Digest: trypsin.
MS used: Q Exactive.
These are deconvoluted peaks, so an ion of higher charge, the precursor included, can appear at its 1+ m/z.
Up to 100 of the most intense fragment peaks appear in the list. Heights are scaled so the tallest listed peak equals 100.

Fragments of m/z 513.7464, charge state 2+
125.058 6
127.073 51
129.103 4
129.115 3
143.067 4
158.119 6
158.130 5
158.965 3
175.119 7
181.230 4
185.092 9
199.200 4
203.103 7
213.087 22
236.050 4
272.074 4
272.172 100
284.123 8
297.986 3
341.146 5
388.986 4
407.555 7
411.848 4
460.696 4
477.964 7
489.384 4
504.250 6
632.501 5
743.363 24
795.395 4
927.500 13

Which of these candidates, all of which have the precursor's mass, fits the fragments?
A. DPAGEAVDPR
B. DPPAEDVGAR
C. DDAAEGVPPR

DPAGEAVDPR, option A. Counting the matched b and y ions gives 6 for A, 2 for B and 2 for C.

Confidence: secure, 99%
Assignments: imm(R) (129.12), y1 (175.12), a2 (185.09), b2 (213.09), y2 (272.17), b3 (284.12), b4 (341.15), y7 (743.36)